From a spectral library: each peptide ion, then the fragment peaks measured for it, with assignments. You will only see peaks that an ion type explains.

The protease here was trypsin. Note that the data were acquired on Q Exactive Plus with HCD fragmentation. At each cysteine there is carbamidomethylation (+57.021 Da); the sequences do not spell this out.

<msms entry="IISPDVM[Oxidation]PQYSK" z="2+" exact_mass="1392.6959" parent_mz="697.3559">
<Mz>101.071 129.102 130.086 136.075 147.112 157.096 173.128 185.092 199.179 201.122 213.086 226.117 227.174 234.144 300.120 314.206 397.207 540.751 622.315 769.348 804.416 868.414 983.448 1016.500 1080.493 1167.526</Mz>
<relInt>16 96 27 80 68 16 13 17 100 24 18 17 55 11 17 11 9 33 76 15 13 18 16 19 20 24</relInt>
<assignment>"Imm-Q" "y(1)-H2O" "y(1)-NH3" "Imm-Y" "y(1)" "int(SP-CO)" "int(IS-CO)" "int(SP)" "a(2)" "int(IS)" "int(PD)" "int(PQ)" "b(2)" "y(2)" "int(SPD)" "b(3)" "y(3)" "y(9) 2+" "y(5)" "y(6)" "y(7)-CH4SO" "y(7)" "y(8)" "y(9)-CH4SO" "y(9)" "y(10)"</assignment>
</msms>
ID confidence: 99%

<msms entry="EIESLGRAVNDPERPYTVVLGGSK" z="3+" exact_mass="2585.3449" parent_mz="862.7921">
<Mz>185.163 201.123 213.158 215.138 228.133 234.144 243.132 258.144 291.164 348.187 461.270 701.885 739.065 750.400 750.889 759.408 783.894 816.410 856.778 955.507 964.476 999.512 1014.001 1020.560 1052.524 1055.555 1063.543 1120.077 1148.595 1177.099 1184.581 1220.612</Mz>
<relInt>14 20 9 23 10 20 8 9 14 41 26 13 11 10 10 100 11 11 35 15 10 11 19 13 18 9 31 11 10 10 15 9</relInt>
<assignment>"int(VL-CO)" "int(SL)" "int(VL)" "a(2)" "int(LGG)" "y(2)" "b(2)" "int(SLG)" "y(3)" "y(4)" "y(5)" "y(13) 2+" "y(21) 3+" "y(14)-H2O 2+" "y(14)-NH3 2+" "y(14) 2+" "b(14) 2+" "y(15) 2+" "parent-H2O 3+" "b(9)" "b(17) 2+" "y(19)-NH3 2+" "b(18) 2+" "y(10)" "b(10)-NH3" "y(20)-H2O 2+" "b(19) 2+" "b(20) 2+" "b(21) 2+" "b(22) 2+" "b(11)" "b(23) 2+"</assignment>
</msms>
ID confidence: 99%

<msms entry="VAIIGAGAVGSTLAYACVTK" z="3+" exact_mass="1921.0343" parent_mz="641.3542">
<Mz>136.075 143.117 147.112 157.132 171.112 173.127 183.111 185.127 187.143 197.127 199.179 201.122 207.111 215.137 227.174 228.132 235.105 248.159 257.123 284.195 347.227 507.256 578.294 653.396 741.352 752.460 812.390 925.479 1170.577 1181.695</Mz>
<relInt>100 36 47 39 48 33 9 22 20 16 22 30 25 28 10 11 18 18 15 37 9 24 29 18 53 12 67 24 22 11</relInt>
<assignment>"Imm-Y" "a(2)" "y(1)" "int(AI-CO)" "b(2)" "int(VT-CO)" "int(VT-H2O)" "int(AI)" "int(TL-CO)" "int(TL-H2O)" "int(II-CO)" "int(VT)" "int(AY-CO)" "int(TL)" "int(II)" "int(GAV)" "int(AY)" "y(2)" "int(GAGA)" "b(3)" "y(3)" "y(4)" "y(5)" "b(8)" "y(6)" "b(9)" "y(7)" "y(8)" "y(11)" "b(14)"</assignment>
</msms>
ID confidence: 99%